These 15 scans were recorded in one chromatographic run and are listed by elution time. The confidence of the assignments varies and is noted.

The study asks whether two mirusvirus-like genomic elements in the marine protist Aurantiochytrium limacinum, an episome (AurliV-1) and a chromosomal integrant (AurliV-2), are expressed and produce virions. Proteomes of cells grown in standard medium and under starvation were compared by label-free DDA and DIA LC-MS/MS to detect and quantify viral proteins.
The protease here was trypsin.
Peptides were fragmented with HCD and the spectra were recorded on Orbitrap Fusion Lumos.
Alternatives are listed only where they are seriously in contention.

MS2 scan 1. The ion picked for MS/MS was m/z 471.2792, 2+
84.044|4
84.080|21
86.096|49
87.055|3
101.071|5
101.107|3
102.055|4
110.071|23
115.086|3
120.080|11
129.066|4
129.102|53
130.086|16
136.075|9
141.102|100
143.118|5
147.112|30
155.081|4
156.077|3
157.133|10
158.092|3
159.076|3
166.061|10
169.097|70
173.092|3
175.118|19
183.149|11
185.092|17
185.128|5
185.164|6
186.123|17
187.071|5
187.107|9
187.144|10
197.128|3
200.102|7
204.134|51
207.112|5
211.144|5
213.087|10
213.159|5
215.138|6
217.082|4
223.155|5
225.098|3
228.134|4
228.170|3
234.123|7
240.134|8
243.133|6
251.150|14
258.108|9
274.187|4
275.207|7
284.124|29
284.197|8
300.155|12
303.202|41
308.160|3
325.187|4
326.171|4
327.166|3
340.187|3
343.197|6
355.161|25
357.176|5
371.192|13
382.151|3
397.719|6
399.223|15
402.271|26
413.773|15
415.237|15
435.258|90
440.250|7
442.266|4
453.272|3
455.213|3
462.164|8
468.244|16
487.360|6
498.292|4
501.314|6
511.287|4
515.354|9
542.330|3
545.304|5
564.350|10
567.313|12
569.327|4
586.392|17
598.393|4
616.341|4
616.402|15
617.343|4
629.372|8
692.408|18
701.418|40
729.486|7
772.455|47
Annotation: K-NH3 immonium = 84.080 | L/I immonium = 86.096 | K immonium = 101.107 | y1-H2O+ = 129.102 | y1-NH3+ = 130.086 | a2+ = 141.102 | y1+ = 147.112 | internal AI-CO = 157.133 | internal AD-CO = 159.076 | b2+ = 169.097 | internal AI = 185.128 | internal IV-CO = 185.164 | y2-H2O+ = 186.123 | internal AD = 187.071 | y2-NH3+ = 187.107 | y2+ = 204.134 | internal IV = 213.159 | b3+ = 240.134 | internal ADA = 258.108 | internal PAD = 284.124 | internal AIV = 284.197 | internal DAI = 300.155 | y3+ = 303.202 | a4+ = 327.166 | b4+ = 355.161 | internal ADAI = 371.192 | internal DAIV = 399.223 | y4+ = 402.271 | y9++ = 435.258 | internal PADAI = 468.244 | y5+ = 515.354 | internal PADAIV = 567.313 | y6+ = 586.392 | y7+ = 701.418 | y8+ = 772.455
Assignment: APADAIVVGK with an M+1 precursor
Estimated confidence: 0.99
Formula: C42H73N11O13
Cleavages seen: 9 of 9

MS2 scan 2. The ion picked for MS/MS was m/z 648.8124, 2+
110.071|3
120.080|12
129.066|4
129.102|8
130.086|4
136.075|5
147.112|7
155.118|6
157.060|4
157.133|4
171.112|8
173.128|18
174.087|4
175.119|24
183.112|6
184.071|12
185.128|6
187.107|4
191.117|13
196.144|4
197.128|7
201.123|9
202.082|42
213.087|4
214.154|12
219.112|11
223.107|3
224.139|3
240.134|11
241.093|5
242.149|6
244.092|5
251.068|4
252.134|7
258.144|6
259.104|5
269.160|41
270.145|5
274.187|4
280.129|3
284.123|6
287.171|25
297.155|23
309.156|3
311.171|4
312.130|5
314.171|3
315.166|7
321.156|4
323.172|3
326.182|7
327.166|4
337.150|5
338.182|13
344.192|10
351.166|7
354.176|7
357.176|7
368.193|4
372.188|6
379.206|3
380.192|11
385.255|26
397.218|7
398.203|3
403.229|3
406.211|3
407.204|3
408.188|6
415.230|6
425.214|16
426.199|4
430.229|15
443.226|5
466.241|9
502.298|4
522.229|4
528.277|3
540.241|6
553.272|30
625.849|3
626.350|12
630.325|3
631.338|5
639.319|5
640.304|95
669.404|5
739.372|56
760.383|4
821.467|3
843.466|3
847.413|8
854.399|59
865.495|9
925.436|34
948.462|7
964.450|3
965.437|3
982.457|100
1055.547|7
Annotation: F immonium = 120.080 | y1+ = 175.119 | a2+ = 191.117 | b2+ = 219.112 | y2+ = 274.187 | y3+ = 403.229 | y4+ = 502.298 | y5+ = 631.338 | y6+ = 760.383 | y7+ = 847.413 | y8+ = 948.462
Assignment: FAETSEEVEVR with an M+1 precursor
Estimated confidence: 0.90
Formula: C55H86N14O22
Cleavages seen: 9 of 10

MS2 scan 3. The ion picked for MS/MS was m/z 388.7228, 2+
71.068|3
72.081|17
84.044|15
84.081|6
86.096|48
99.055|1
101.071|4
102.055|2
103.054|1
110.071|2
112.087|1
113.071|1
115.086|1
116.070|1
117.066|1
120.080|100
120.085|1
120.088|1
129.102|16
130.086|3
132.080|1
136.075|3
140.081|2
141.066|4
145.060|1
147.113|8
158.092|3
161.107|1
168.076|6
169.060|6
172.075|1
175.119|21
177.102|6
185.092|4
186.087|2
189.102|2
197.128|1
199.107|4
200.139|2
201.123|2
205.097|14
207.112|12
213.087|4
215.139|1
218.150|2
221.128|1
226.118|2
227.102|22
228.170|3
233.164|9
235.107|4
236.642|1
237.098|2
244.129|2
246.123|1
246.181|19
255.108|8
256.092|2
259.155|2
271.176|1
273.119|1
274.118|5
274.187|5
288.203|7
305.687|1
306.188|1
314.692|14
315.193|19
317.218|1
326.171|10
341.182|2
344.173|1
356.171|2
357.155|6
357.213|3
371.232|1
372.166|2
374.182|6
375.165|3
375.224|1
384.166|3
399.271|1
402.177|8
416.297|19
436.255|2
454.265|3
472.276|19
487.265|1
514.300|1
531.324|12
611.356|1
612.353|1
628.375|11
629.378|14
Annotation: V immonium = 72.081 | E-H2O immonium = 84.044 | K-NH3 immonium = 84.081 | E immonium = 102.055 | F immonium = 120.080 | y1-H2O+ = 129.102 | y1-NH3+ = 130.086 | y1+ = 147.113 | a2+ = 177.102 | b2+ = 205.097 | y2-H2O+ = 228.170 | y4++ = 236.642 | y2+ = 246.181 | internal VPE = 326.171 | y3-H2O+ = 357.213 | y3+ = 375.224 | y4-H2O+ = 454.265 | y4+ = 472.276
Assignment: FGVPEVK with an M+1 precursor
Estimated confidence: 0.90
Formula: C37H58N8O10
Cleavages seen: 5 of 6

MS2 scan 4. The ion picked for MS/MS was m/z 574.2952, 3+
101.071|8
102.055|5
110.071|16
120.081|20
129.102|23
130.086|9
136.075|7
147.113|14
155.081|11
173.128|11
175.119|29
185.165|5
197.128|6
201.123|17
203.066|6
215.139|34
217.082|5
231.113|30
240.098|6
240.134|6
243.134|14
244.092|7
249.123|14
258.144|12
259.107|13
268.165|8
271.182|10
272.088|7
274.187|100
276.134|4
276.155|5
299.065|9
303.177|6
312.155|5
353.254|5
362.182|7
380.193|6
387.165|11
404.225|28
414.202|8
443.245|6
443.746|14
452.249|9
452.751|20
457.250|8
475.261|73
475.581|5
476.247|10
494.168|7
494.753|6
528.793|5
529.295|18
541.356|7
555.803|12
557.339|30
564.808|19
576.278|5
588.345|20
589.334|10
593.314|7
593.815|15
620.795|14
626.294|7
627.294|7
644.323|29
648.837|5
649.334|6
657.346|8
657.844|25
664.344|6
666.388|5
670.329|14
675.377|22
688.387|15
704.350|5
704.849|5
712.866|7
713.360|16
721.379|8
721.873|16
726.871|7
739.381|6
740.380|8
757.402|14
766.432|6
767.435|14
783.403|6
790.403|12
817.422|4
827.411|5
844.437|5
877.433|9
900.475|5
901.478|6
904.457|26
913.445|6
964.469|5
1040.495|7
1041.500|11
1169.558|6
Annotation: none
Assignment: no confident match

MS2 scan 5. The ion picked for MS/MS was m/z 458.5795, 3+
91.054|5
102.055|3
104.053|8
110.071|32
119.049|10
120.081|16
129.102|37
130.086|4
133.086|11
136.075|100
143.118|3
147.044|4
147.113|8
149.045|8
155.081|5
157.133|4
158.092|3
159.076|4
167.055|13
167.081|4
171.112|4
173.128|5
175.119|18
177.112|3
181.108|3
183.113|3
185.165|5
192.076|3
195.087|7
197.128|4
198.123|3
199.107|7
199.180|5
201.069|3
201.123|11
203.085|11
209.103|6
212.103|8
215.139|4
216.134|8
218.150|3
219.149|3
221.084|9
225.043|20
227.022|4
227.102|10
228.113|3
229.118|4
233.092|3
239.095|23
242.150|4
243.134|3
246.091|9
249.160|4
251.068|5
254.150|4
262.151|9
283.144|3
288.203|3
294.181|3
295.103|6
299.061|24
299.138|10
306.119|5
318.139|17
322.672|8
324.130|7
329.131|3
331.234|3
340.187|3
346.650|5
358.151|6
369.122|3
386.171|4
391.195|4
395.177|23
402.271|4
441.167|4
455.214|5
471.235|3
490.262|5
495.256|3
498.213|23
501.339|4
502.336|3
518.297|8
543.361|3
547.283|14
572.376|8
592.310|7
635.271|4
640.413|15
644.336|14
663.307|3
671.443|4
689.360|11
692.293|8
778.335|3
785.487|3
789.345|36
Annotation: E immonium = 102.055 | F immonium = 120.081 | y1-NH3+ = 158.092 | y1+ = 175.119 | b3-H2O++ = 177.112 | y2+ = 262.151 | y6++ = 322.672 | y3+ = 391.195 | y4+ = 490.262 | b4+ = 518.297 | y5+ = 547.283 | y6+ = 644.336
Assignment: KIEFPNPGVESR with an M+1 precursor
Estimated confidence: 0.90
Formula: C61H97N17O19
Cleavages seen: 7 of 11

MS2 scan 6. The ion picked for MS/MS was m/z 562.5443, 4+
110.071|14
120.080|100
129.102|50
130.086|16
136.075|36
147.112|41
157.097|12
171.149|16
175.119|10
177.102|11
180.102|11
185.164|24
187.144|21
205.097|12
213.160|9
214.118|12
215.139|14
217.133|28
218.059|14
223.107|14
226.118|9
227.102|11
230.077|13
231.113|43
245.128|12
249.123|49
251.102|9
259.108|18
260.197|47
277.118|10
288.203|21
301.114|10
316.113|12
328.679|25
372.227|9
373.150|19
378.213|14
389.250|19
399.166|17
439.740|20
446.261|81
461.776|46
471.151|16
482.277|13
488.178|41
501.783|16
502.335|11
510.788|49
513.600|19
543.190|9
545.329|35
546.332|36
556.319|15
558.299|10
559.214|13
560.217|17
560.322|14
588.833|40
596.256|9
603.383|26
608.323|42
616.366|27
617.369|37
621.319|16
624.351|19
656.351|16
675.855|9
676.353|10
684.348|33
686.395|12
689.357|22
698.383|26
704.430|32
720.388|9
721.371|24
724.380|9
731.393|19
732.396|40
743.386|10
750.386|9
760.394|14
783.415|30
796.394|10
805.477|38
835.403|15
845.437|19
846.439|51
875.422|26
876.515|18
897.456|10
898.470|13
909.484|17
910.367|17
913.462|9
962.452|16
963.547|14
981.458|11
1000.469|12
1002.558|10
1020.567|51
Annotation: H immonium = 110.071 | F immonium = 120.080 | y1-H2O+ = 129.102 | y1-NH3+ = 130.086 | y1+ = 147.112 | a2+ = 177.102 | b2+ = 205.097 | internal GGV = 214.118 | y3-NH3+ = 372.227 | y3+ = 389.250 | y9++ = 482.277 | y10-H2O++ = 501.783 | y4+ = 502.335 | y10++ = 510.788 | y11++ = 560.322 | y12++ = 588.833 | y5+ = 603.383 | y13++ = 624.351 | y14++ = 675.855 | y14++ isotope = 676.353 | y6+ = 704.430 | b8+ = 783.415 | y7+ = 805.477 | y8+ = 876.515 | b9+ = 897.456 | y9+ = 963.547 | b10+ = 1000.469 | y10-H2O+ = 1002.558 | y10+ = 1020.567
Assignment: FGGVH[+15.9949]GVINCAGVGSATTTINKK
Estimated confidence: 0.65

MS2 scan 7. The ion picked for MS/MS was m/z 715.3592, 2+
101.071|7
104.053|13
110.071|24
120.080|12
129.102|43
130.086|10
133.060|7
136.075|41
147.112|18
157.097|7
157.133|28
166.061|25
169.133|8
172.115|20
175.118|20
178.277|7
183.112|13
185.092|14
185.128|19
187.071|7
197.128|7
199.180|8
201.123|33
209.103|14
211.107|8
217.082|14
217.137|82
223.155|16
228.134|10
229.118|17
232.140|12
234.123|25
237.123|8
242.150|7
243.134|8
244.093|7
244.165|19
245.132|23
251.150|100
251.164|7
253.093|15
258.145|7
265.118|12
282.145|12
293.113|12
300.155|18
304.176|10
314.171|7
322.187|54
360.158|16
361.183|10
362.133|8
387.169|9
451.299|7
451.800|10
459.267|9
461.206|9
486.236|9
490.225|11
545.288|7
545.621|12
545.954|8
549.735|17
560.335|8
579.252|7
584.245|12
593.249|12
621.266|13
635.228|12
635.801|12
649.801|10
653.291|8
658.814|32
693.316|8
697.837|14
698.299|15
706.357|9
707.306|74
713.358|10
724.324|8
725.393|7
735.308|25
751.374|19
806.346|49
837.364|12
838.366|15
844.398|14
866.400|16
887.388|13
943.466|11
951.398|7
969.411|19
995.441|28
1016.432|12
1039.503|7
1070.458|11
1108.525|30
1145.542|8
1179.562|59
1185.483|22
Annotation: M immonium = 104.053 | H immonium = 110.071 | y1-H2O+ = 129.102 | y1-NH3+ = 130.086 | y1+ = 147.112 | a2+ = 157.097 | b2+ = 185.092 | b4+ = 387.169 | b5+ = 486.236 | y7+ = 713.358 | y8+ = 844.398 | y9+ = 943.466 | y11+ = 1145.542
Assignment: SPVCVVMGHVDTGK with an M+1 precursor
Estimated confidence: 0.65
Other candidates: HLALM[+15.9949]DPSSSLSR (0.10)
More than one sequence is compatible with the scan.

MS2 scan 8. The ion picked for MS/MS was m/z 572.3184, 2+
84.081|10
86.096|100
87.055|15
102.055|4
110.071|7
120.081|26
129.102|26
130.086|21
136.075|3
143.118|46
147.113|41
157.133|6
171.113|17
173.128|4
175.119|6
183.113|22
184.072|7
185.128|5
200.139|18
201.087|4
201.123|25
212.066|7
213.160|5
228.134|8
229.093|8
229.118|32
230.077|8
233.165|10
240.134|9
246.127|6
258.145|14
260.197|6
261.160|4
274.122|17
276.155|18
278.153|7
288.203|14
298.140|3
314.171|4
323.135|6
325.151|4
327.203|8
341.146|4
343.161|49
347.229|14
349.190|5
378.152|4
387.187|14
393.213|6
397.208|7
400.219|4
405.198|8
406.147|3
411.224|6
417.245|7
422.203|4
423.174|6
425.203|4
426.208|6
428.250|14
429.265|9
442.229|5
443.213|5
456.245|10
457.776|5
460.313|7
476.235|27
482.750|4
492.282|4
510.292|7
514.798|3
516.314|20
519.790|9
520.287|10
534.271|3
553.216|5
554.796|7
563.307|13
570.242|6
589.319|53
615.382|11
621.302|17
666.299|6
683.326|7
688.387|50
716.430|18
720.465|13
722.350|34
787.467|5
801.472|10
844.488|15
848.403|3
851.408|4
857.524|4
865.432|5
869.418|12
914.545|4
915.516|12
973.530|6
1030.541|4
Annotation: K-NH3 immonium = 84.081 | L/I immonium = 86.096 | a1+ = 87.055 | H immonium = 110.071 | F immonium = 120.081 | y1-H2O+ = 129.102 | y1-NH3+ = 130.086 | y1+ = 147.113 | b2-NH3+ = 212.066 | b2+ = 229.093 | y2+ = 260.197 | y3+ = 347.229 | b4-NH3+ = 406.147 | b4+ = 423.174 | y7++ = 429.265 | b8++ = 442.229 | y8++ = 457.776 | y4+ = 460.313 | y9++ = 514.798 | b5-NH3+ = 553.216 | prec-NH3++ = 563.307 | b5+ = 570.242 | b6-NH3+ = 666.299 | b6+ = 683.326 | y6+ = 720.465 | y7+ = 857.524 | b8-H2O+ = 865.432 | y8+ = 914.545
Assignment: NNGHFIISIK with an M+1 precursor
Estimated confidence: 0.99
Formula: C52H83N15O14
Cleavages seen: 9 of 9

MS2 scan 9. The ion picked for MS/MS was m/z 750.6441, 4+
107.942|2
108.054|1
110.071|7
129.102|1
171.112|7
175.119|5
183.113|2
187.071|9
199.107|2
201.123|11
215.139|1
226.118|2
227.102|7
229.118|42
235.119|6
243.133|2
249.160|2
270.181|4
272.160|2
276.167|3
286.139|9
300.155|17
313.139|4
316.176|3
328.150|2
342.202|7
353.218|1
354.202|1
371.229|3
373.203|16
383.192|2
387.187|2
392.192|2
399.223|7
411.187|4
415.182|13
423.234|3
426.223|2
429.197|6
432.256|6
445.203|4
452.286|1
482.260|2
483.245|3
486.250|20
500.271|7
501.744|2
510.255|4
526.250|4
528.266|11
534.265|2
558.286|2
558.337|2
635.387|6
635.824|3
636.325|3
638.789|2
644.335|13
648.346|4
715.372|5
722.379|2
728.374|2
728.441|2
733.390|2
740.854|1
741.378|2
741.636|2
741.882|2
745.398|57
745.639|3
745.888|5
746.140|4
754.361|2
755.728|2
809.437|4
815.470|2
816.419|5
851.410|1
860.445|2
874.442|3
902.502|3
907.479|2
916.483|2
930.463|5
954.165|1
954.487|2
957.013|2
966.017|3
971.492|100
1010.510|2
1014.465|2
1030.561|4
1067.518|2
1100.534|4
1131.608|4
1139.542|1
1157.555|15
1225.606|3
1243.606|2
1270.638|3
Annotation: H immonium = 110.071 | y1+ = 175.119 | b2+ = 235.119 | b3-H2O+ = 316.176 | y4+ = 432.256 | b8++ = 445.203 | b9++ = 501.744 | y10++ = 534.265 | y6+ = 644.335 | y7+ = 715.372 | prec-H2O++++ = 745.639 | prec-NH3++++ = 745.888 | prec-NH3++++ isotope = 746.140 | y15++ = 809.437 | y8+ = 816.419 | b16-H2O++ = 907.479 | b16++ = 916.483 | y9+ = 930.463 | y26+++ = 954.165 | b17-H2O++ = 957.013 | b17++ = 966.017 | y10+ = 1067.518 | b11-H2O+ = 1225.606
Assignment: HPVSHEMALLQHPQIIVHNTAPDGSLR with an M+2 precursor
Estimated confidence: 0.99
Formula: C131H209N41O38S
Cleavages seen: 13 of 26

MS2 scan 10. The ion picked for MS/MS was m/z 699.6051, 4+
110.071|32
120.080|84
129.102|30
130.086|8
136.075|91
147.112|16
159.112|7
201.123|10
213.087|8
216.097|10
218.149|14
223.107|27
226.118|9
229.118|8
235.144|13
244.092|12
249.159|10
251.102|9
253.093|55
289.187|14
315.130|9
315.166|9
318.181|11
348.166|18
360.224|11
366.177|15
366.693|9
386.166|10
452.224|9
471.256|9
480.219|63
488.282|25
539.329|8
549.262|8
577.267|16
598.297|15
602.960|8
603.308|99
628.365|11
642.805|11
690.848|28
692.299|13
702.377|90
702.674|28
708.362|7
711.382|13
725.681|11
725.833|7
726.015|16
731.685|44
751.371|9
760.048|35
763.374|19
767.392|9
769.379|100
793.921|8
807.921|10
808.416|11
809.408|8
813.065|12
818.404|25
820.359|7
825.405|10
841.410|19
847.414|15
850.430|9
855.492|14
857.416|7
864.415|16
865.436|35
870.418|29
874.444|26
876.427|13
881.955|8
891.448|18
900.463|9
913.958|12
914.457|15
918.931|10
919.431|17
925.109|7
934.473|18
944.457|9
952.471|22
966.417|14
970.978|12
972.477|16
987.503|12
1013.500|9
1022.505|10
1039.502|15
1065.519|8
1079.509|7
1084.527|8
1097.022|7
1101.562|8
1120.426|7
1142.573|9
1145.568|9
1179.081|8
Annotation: H immonium = 110.071 | F immonium = 120.080 | Y immonium = 136.075 | a2+ = 201.123 | b2+ = 229.118 | internal DHNI = 480.219 | y4+ = 598.297 | b16+++ = 602.960 | y5+ = 711.382 | y11-H2O++ = 725.833 | y18+++ = 731.685 | b14-H2O++ = 769.379 | y20+++ = 813.065 | b21+++ = 841.410 | y6-NH3+ = 857.416 | y6+ = 874.444 | y15++ = 918.931 | y15++ isotope = 919.431 | y18++ = 1097.022 | y8+ = 1101.562
Assignment: IDKPFVEKPVDGDDHNIYIYYPR with an M+2 precursor
Estimated confidence: 0.99
Formula: C130H189N31O38
Cleavages seen: 10 of 22

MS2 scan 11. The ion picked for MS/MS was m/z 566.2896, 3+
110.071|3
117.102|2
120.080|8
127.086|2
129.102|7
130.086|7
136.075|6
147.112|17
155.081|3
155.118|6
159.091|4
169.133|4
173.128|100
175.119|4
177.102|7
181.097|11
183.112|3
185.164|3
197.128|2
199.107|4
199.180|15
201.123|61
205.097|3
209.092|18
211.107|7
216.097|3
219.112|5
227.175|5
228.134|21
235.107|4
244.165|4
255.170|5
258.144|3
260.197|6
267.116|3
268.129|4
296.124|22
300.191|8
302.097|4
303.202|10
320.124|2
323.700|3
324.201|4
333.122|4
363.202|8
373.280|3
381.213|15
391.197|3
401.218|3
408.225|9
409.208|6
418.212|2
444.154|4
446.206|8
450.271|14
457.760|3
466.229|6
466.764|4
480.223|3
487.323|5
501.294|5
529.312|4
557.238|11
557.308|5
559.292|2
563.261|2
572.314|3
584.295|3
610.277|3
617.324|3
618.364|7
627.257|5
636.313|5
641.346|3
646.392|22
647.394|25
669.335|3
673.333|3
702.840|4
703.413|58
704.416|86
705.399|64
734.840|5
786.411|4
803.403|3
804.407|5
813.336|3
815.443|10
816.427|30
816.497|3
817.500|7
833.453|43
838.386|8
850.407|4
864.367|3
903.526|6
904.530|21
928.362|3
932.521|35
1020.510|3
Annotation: F immonium = 120.080 | y1-H2O+ = 129.102 | y1-NH3+ = 130.086 | y1+ = 147.112 | a2+ = 199.180 | b2+ = 227.175 | y5-CH4SO+ = 572.314 | y10++ = 584.295 | y5+ = 636.313 | y13-CH4SO++ = 702.840 | y13++ = 734.840 | y7-CH4SO+ = 786.411 | y7+ = 850.407 | y9+ = 1020.510
Assignment: ILADDFGLDVGEM[+15.9949]RK with an M+2 precursor
Estimated confidence: 0.55

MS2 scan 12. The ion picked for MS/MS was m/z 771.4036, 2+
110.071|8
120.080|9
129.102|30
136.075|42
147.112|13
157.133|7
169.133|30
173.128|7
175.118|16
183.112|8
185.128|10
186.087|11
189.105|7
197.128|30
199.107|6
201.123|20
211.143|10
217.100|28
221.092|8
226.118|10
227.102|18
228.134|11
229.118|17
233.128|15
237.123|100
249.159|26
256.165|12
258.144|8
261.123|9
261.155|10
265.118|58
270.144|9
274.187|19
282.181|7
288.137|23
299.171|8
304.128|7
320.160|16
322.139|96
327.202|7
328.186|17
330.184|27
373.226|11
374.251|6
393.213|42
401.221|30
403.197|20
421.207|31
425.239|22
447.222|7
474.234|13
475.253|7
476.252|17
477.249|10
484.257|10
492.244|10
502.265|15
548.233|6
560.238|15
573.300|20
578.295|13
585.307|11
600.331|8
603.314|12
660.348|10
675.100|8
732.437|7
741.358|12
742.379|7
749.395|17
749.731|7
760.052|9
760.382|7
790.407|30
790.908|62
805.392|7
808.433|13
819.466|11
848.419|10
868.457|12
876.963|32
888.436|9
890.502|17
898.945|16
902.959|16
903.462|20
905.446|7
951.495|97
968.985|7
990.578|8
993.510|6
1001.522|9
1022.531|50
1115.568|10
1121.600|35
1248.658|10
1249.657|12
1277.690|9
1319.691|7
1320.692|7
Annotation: y1-H2O+ = 129.102 | Y immonium = 136.075 | y1+ = 147.112 | y2-NH3+ = 201.123 | a2+ = 237.123 | internal GVV = 256.165 | b2+ = 265.118 | internal APL = 282.181 | b3-H2O+ = 304.128 | internal YGV = 320.160 | b3+ = 322.139 | internal GVVA = 327.202 | a4+ = 393.213 | b4-H2O+ = 403.197 | b4+ = 421.207 | internal PLYT = 475.253 | y9++ = 476.252 | y5+ = 477.249 | b5-H2O+ = 502.265 | b6-H2O+ = 573.300 | y6+ = 578.295 | internal PLYTGA = 603.314 | y7+ = 741.358 | y9+ = 951.495 | y10+ = 1022.531 | y11+ = 1121.600 | y13+ = 1277.690
Assignment: TYGVVAPLYTGAMAK
Estimated confidence: 0.99
Formula: C71H112N16O20S
Precursor mass error: -2.1 ppm
Cleavages seen: 9 of 14

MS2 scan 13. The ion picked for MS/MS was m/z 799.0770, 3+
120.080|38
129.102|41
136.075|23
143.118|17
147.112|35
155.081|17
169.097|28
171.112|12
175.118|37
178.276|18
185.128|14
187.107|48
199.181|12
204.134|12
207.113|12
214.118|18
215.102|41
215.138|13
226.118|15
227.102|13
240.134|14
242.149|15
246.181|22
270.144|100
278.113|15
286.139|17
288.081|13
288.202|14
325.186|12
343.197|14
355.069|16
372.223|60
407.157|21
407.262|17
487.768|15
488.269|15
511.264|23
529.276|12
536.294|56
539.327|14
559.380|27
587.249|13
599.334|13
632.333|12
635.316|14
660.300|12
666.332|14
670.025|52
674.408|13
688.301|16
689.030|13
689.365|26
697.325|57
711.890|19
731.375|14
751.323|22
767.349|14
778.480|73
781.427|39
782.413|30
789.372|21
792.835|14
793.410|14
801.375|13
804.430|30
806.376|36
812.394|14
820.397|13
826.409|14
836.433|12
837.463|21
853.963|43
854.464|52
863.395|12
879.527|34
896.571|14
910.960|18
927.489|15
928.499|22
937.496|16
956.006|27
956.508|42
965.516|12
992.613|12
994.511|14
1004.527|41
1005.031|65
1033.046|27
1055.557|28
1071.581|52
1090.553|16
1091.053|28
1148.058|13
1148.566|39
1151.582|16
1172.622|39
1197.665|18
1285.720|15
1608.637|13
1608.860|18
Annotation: F immonium = 120.080 | y1-H2O+ = 129.102 | Y immonium = 136.075 | y1+ = 147.112 | a2+ = 187.107 | b2+ = 215.102 | y2+ = 246.181 | internal DDG = 288.081 | y8++ = 487.768 | y8++ isotope = 488.269 | y9++ = 536.294 | y5+ = 559.380 | y6+ = 674.408 | y19+++ = 689.030 | y19+++ isotope = 689.365 | y12++ = 711.890 | y14++ = 804.430 | y7+ = 837.463 | y15++ = 853.963 | y15++ isotope = 854.464 | y16++ = 927.489 | y17++ = 956.006 | y8-H2O+ = 956.508 | y18++ = 1004.527 | y18++ isotope = 1005.031 | y19++ = 1033.046 | y9+ = 1071.581 | y20++ = 1090.553 | y20++ isotope = 1091.053 | y10+ = 1172.622 | y11+ = 1285.720
Assignment: VDDGPGFVNAHITPHYDSLLVK with an M+1 precursor
Estimated confidence: 0.99
Formula: C109H164N28O33
Cleavages seen: 17 of 21

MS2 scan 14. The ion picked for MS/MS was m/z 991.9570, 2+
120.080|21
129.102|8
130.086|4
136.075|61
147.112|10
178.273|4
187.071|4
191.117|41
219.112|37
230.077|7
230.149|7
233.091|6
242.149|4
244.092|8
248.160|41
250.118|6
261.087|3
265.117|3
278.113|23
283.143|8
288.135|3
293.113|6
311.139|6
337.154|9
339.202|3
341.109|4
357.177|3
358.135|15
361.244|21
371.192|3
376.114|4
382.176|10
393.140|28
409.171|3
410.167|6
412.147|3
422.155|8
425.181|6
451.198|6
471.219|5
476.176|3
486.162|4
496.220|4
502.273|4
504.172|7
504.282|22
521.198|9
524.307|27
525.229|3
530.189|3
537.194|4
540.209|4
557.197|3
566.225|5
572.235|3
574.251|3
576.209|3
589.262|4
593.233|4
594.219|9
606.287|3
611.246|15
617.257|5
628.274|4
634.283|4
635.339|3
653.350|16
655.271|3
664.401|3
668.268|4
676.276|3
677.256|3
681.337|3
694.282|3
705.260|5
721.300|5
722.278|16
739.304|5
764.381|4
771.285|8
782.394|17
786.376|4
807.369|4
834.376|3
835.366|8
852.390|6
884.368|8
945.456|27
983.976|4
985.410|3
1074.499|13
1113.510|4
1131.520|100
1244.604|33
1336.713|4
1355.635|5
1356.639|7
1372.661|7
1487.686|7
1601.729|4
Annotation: none
Assignment: no confident match

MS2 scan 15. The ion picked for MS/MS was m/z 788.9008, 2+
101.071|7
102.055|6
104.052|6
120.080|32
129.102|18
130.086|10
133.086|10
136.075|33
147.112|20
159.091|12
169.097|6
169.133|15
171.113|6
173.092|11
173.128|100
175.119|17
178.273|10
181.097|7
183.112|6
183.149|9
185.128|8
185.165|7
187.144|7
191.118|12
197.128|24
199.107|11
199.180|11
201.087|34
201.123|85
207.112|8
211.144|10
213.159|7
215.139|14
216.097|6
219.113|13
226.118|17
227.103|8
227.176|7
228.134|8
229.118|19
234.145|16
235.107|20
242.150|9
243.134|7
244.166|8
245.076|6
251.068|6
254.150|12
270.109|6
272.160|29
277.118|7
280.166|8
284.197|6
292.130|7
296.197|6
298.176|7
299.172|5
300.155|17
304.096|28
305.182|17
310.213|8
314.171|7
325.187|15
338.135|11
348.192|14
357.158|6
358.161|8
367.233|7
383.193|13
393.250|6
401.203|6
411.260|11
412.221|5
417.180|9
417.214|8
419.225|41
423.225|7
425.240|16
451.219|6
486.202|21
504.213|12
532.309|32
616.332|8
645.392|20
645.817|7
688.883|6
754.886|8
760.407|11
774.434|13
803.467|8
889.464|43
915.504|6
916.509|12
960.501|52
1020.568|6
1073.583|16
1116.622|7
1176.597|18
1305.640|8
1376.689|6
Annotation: none
Assignment: unknown